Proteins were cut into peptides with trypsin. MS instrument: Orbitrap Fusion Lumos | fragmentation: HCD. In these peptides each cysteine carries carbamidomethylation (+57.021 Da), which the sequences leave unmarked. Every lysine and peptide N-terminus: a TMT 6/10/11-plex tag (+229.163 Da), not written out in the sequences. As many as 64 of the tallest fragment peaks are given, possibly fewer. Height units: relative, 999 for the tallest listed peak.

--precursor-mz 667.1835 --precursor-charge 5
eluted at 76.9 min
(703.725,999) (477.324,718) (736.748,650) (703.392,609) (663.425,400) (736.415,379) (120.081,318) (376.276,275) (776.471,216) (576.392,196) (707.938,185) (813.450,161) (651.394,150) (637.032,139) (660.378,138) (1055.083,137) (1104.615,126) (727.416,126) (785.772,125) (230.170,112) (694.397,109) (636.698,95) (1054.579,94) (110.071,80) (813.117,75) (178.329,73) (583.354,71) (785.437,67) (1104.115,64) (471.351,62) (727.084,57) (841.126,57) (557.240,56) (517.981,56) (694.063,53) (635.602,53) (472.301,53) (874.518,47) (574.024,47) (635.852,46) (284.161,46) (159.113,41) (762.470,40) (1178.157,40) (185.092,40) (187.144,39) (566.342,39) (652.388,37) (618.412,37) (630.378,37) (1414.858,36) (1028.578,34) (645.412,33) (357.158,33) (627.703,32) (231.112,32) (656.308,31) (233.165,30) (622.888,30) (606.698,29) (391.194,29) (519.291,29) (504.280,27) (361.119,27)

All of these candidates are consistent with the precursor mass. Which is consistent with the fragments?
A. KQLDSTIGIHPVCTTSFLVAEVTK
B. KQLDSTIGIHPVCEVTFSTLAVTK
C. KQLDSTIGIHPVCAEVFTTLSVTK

C fits best. Matched b and y fragment ions: 14 for A, 14 for B and 20 for C.

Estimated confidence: 0.99
Ions assigned:
| m/z | ion |
|---|---|
| 376.276 | y1 |
| 477.324 | y2 |
| 576.392 | y3 |
| 663.425 | y4 |
| 472.301 | b4²⁺ |
| 566.342 | b6²⁺ |
| 622.888 | b7²⁺ |
| 651.394 | b8²⁺ |
| 1414.858 | b9 |
| 707.938 | b9²⁺ |
| 776.471 | b10²⁺ |
| 517.981 | b10³⁺ |
| 583.354 | b12³⁺ |
| 636.698 | b13³⁺ |
| 660.378 | b14³⁺ |
| 1054.579 | b15²⁺ |
| 703.392 | b15³⁺ |
| 1104.115 | b16²⁺ |
| 736.415 | b16³⁺ |
| 785.437 | b17³⁺ |
| 645.412 | y4-H2O |
| 357.158 | PVC internal |
| 361.119 | CAE internal |
| 557.240 | PVCAE internal |
| 656.308 | PVCAEV internal |
| 110.071 | H immonium |
| 120.081 | F immonium |
| 230.170 | intact tag |
| 637.032 | b13³⁺ isotope |
| 703.725 | b15³⁺ isotope |
| 736.748 | b16³⁺ isotope |
| 785.772 | b17³⁺ isotope |
| 1055.083 | b15²⁺ isotope |
| 1104.615 | b16²⁺ isotope |